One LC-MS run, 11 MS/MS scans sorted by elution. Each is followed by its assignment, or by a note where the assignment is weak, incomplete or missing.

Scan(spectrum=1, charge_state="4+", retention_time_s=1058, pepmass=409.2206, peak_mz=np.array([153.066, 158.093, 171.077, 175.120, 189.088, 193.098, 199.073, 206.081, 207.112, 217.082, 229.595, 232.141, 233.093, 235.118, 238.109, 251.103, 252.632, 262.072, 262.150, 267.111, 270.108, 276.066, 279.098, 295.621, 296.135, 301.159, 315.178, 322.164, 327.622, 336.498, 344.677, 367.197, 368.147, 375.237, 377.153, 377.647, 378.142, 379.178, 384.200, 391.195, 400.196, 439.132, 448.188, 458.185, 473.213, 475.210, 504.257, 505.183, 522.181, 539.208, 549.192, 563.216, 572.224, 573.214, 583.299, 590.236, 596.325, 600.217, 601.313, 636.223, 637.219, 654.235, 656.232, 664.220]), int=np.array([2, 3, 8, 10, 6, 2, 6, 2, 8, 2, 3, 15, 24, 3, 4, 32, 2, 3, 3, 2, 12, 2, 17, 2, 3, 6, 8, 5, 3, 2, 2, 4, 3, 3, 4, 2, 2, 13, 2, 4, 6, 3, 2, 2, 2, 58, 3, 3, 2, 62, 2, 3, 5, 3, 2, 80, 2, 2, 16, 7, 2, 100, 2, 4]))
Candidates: none found

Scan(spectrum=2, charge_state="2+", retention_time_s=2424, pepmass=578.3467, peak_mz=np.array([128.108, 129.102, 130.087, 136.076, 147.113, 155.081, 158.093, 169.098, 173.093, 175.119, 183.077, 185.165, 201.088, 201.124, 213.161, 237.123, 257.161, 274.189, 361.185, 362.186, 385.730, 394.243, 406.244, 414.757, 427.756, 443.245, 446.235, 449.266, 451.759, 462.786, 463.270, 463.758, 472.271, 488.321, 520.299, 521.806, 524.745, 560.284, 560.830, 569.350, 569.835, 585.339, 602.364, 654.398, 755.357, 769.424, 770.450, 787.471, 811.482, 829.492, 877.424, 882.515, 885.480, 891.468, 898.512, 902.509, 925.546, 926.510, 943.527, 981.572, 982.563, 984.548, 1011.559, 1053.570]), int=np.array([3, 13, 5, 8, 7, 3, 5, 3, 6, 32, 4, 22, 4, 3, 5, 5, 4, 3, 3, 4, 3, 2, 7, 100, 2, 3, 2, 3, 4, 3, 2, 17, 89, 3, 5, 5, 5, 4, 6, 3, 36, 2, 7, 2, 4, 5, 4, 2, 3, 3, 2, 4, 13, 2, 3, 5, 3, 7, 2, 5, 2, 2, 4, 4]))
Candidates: no peptide assigned

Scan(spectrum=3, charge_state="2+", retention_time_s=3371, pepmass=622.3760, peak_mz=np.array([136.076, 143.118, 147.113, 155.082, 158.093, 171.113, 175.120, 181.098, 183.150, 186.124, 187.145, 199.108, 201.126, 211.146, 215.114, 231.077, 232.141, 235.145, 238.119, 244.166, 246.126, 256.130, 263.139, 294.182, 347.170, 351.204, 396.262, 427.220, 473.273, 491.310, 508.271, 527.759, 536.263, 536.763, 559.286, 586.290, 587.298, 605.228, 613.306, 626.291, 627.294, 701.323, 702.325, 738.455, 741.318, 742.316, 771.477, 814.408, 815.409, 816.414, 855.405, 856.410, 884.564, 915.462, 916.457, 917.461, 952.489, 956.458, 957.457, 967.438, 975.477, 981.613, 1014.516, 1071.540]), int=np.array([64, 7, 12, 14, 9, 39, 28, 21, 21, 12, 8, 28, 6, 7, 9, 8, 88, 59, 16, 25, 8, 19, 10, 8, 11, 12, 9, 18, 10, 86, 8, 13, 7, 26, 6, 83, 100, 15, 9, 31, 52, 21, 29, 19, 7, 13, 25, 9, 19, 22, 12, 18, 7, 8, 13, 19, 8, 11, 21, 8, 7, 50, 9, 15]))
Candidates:
#1 YVPIK[+57.0215]IGTAPK - 70%
Fragment matches: 136.076 [immonium Y], 147.113 [y1], 235.145 [a2], 244.166 [y2], 263.139 [b2], 396.262 [internal PIK[+57.0215]], 473.273 [b4], 491.310 [y9^2], 771.477 [b6], 884.564 [y8], 981.613 [y9]

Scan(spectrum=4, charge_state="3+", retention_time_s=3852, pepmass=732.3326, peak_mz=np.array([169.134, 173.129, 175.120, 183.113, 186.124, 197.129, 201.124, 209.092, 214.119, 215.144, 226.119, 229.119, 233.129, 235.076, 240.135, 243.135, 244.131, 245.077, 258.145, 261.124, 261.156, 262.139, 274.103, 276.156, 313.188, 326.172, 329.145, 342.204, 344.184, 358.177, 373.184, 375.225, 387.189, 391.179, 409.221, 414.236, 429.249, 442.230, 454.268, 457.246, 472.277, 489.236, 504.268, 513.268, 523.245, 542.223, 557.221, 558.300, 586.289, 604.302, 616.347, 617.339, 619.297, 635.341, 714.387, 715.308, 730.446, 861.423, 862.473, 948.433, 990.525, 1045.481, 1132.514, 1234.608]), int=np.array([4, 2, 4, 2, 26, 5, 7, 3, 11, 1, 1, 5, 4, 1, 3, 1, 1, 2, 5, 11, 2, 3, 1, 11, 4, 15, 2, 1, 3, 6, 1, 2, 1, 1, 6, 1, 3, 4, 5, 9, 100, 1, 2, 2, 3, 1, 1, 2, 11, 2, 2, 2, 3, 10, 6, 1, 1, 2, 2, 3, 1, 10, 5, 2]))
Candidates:
#1 DEDDVFVKPSPMTDGMSPAR selected as M+1 - 25%
Fragment matches: 175.120 [y1], 245.077 [b2], 523.245 [b9^2], 948.433 [b8], 1045.481 [b9], 1132.514 [b10]

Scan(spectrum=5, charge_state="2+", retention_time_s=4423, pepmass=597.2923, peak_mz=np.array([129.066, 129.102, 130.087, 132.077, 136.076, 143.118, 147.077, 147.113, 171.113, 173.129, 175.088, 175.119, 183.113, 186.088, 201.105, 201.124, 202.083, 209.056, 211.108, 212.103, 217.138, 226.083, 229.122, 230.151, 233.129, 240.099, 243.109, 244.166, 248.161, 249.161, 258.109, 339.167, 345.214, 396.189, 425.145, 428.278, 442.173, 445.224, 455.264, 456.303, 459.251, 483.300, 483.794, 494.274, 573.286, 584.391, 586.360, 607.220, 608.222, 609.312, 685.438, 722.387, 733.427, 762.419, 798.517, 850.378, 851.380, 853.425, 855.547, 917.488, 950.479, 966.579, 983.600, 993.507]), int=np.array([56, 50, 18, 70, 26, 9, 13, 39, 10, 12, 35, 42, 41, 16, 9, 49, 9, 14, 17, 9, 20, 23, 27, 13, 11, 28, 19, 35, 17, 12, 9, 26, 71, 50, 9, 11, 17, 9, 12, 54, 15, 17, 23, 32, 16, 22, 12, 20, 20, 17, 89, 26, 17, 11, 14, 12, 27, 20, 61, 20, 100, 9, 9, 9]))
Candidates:
#1 NQPMIDAFTR selected as M+1 - 99%
Mods: none; Theoretical neutral mass: 1191.5706 Da
Fragment matches: 175.119 [y1], 226.083 [b2-NH3], 243.109 [b2], 494.274 [y4], 722.387 [y6], 853.425 [y7], 950.479 [y8]

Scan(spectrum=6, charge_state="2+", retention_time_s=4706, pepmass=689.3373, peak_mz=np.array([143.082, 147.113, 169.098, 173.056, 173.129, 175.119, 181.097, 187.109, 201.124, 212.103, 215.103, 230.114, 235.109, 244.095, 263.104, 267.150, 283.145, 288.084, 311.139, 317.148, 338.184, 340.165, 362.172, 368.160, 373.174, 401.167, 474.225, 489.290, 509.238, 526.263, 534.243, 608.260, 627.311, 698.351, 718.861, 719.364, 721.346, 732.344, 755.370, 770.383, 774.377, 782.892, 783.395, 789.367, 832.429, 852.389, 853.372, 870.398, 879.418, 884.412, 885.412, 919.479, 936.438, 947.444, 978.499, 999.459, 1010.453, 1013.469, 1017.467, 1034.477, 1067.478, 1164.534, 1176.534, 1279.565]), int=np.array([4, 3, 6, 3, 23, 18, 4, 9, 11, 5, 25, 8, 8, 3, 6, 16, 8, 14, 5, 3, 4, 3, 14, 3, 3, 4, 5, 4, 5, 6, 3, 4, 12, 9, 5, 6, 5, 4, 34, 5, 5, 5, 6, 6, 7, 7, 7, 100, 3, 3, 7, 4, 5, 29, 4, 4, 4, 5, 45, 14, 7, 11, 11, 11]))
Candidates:
#1 AASLSPELSC[+57.0215]WR selected as M+1 - 90%
Mods: carbamidomethylation on C10; Theoretical neutral mass: 1375.6554 Da
Fragment matches: 143.082 [b2], 175.119 [y1], 212.103 [b3-H2O], 230.114 [b3], 474.225 [y7^2], 608.260 [y4], 721.346 [y5], 947.444 [y7], 1034.477 [y8]

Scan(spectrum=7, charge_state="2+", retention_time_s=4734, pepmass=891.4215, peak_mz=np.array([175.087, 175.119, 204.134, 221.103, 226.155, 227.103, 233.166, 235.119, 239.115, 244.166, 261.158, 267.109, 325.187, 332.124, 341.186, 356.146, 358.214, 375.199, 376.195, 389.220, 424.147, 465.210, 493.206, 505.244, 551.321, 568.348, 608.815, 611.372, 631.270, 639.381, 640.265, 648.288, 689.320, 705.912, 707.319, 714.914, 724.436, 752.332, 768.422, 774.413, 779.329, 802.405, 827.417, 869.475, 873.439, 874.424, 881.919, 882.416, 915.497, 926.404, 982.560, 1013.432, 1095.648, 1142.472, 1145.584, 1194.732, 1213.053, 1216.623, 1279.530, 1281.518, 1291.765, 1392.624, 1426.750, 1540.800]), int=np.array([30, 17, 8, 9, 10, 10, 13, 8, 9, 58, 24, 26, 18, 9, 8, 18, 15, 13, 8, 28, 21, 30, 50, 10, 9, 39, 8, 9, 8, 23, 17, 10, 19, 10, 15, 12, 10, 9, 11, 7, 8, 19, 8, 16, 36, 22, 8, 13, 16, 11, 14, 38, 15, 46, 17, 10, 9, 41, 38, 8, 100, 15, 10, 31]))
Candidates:
#1 LFQLHESFMC[+57.0215]AGGQR selected as M+1 - 99%
Mods: carbamidomethylation on C10; Theoretical neutral mass: 1779.8185 Da
Fragment matches: 175.119 [y1], 233.166 [a2], 261.158 [b2], 389.220 [b3], 631.270 [y6-NH3], 640.265 [y11^2], 648.288 [y6], 752.332 [y13-NH3^2], 779.329 [y7], 881.919 [parent-H2O^2], 882.416 [parent-NH3^2], 926.404 [y8], 1013.432 [y9], 1142.472 [y10], 1279.530 [y11], 1392.624 [y12]

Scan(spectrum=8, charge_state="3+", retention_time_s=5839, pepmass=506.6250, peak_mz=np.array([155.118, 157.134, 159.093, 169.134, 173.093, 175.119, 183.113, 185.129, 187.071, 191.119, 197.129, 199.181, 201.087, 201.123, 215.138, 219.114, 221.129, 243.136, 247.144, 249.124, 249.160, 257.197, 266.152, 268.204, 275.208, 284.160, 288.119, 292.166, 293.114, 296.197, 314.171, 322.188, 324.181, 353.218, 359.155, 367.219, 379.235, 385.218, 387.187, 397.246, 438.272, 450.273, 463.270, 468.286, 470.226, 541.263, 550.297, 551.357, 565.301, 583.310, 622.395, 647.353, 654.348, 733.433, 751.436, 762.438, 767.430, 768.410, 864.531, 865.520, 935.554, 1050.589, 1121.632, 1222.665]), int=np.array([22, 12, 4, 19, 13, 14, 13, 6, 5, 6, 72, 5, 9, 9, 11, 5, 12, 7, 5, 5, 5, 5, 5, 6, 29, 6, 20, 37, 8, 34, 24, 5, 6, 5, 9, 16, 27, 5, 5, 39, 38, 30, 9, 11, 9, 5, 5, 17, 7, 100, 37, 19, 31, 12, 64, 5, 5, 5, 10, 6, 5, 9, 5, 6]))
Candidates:
#1 [+26.0157]-LGVTADAIEAIYKK - 90%
Mods: an acetaldehyde adduct on the N-terminus; Theoretical neutral mass: 1516.8501 Da
Fragment matches: 157.134 [internal AI-CO], 169.134 [a2], 173.093 [internal TA], 183.113 [internal VT-H2O], 185.129 [internal AI], 187.071 [internal AD], 197.129 [b2], 201.087 [internal EA], 201.123 [internal VT], 215.138 [internal IE-CO], 243.136 [internal IE], 257.197 [y2-H2O], 268.204 [a3], 275.208 [y2], 288.119 [internal TAD], 292.166 [internal YK], 296.197 [b3], 314.171 [internal AIE], 359.155 [internal TADA], 367.219 [y6-H2O^2], 379.235 [b4-H2O], 387.187 [internal VTAD], 397.246 [b4], 438.272 [y3], 450.273 [b5-H2O], 468.286 [b5], 551.357 [y4], 565.301 [b6-H2O], 583.310 [b6], 622.395 [y5], 654.348 [b7], 733.433 [y6-H2O], 751.436 [y6], 767.430 [b8], 935.554 [y8], 1050.589 [y9], 1121.632 [y10], 1222.665 [y11]

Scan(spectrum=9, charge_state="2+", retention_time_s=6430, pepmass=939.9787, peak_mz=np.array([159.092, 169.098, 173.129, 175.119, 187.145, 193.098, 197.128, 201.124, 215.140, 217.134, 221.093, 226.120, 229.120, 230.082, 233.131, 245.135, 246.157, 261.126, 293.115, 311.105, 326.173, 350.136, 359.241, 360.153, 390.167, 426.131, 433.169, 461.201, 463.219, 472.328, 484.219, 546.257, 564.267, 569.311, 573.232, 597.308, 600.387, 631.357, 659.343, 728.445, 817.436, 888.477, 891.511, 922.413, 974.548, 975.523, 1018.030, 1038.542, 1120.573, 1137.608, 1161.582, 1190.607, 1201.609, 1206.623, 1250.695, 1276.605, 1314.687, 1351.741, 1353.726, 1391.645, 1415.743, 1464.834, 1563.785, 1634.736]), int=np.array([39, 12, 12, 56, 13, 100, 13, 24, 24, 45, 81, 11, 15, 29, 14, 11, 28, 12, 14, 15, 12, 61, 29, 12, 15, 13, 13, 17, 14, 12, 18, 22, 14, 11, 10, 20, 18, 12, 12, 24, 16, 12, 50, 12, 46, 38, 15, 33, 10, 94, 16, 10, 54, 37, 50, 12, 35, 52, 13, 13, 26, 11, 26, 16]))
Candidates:
#1 GYELTLYM[+15.9949]YQQILAR selected as M+1 - 99%
Mods: oxidation on M8; Theoretical neutral mass: 1876.9393 Da
Fragment matches: 175.119 [y1], 187.145 [internal LT-CO], 193.098 [a2], 197.128 [internal LT-H2O], 215.140 [internal LT], 221.093 [b2], 246.157 [y2], 293.115 [internal YE], 311.105 [internal YM[+15.9949]], 350.136 [b3], 359.241 [y3], 463.219 [b4], 472.328 [y4], 546.257 [b5-H2O], 564.267 [b5], 600.387 [y5], 659.343 [b6-H2O], 728.445 [y6], 891.511 [y7], 974.548 [y8-CH4SO], 1038.542 [y8], 1137.608 [y9-CH4SO], 1201.609 [y9], 1250.695 [y10-CH4SO], 1314.687 [y10], 1351.741 [y11-CH4SO], 1415.743 [y11], 1464.834 [y12-CH4SO]

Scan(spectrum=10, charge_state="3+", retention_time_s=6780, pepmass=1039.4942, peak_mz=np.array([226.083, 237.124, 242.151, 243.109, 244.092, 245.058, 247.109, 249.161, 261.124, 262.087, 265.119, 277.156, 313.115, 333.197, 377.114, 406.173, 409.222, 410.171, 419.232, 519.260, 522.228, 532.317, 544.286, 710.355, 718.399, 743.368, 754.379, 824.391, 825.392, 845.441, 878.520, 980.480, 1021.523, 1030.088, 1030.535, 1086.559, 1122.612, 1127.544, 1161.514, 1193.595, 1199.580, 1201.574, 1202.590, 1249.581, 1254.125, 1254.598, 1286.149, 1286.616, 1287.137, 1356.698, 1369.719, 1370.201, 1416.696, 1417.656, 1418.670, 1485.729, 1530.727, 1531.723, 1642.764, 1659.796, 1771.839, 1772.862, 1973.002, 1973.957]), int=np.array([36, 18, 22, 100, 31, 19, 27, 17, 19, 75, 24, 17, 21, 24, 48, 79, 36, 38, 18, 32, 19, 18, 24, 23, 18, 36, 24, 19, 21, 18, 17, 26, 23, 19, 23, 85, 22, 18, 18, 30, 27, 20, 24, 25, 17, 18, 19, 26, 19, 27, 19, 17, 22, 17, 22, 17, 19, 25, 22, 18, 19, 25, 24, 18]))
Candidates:
#1 NM[+15.9949]DPLNENVVSLLQN[+0.9840]SQDPFVC[+57.0215]HIWK selected as M+2 - 40%
#2 NM[+15.9949]DPLNENVVSLLQNSQ[+0.9840]DPFVC[+57.0215]HIWK selected as M+2 - 25%
#3 NM[+15.9949]DPLNENVVSLLQ[+0.9840]NSQDPFVC[+57.0215]HIWK selected as M+2 - 15%
#4 NM[+15.9949]DPLNEN[+0.9840]VVSLLQNSQDPFVC[+57.0215]HIWK selected as M+2 - 5%
Fragment matches (best match): 245.058 [b2-NH3], 262.087 [b2], 313.115 [b3-CH4SO], 333.197 [y2], 377.114 [b3], 410.171 [b4-CH4SO], 743.368 [y5], 754.379 [internal PFVC[+57.0215]HI], 825.392 [y6-NH3], 1086.559 [y8], 1201.574 [y9], 1416.696 [y11], 1418.670 [y24-NH3^2], 1531.723 [y12], 1642.764 [y13-NH3], 1772.862 [y14]

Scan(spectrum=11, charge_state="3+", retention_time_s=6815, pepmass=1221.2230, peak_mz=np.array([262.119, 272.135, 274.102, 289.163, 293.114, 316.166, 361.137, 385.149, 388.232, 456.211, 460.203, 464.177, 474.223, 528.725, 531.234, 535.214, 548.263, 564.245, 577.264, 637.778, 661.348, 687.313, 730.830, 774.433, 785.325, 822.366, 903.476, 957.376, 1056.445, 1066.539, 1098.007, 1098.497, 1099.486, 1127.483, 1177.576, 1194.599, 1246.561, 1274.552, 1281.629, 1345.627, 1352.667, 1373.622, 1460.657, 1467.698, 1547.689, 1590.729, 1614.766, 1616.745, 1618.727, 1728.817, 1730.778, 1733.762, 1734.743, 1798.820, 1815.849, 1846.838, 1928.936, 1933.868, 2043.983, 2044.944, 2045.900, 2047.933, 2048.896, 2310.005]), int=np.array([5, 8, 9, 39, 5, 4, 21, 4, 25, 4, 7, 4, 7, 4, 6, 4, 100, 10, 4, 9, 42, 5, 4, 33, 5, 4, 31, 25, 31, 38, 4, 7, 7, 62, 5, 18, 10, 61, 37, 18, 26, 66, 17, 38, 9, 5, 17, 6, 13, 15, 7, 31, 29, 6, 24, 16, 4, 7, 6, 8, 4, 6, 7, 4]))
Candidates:
#1 C[+39.9949]LQEDRGDVAFVSSADLSNFDASQYELLC[+57.0215]VNR - 70%
Fragment matches: 262.119 [internal NF], 272.135 [y2-NH3], 289.163 [y2], 293.114 [internal YE], 361.137 [internal SSAD], 388.232 [y3], 464.177 [internal SNFD], 528.725 [b9^2], 531.234 [y4-NH3], 548.263 [y4], 564.245 [b10^2], 637.778 [b11^2], 661.348 [y5], 687.313 [b12^2], 730.830 [b13^2], 774.433 [y6], 785.325 [b6], 903.476 [y7], 957.376 [b8], 1056.445 [b9], 1066.539 [y8], 1099.486 [a10], 1127.483 [b10], 1177.576 [y9-NH3], 1194.599 [y9], 1246.561 [a11], 1274.552 [b11], 1281.629 [y10], 1345.627 [a12], 1352.667 [y11], 1373.622 [b12], 1460.657 [b13], 1467.698 [y12], 1547.689 [b14], 1590.729 [a15], 1614.766 [y13], 1618.727 [b15], 1728.817 [y14], 1733.762 [b16], 1798.820 [y15-NH3], 1815.849 [y15], 1846.838 [b17], 1928.936 [y16], 1933.868 [b18], 2310.005 [b21]

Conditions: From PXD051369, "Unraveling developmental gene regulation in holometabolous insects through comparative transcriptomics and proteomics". The sample material stems from Bombyx mori. Recorded for this sample: material: whole animal; time: pupa, day 3 post-pupation; stage: pupa. Digestion: trypsin. Instrument and fragmentation method: Orbitrap Exploris 480, HCD.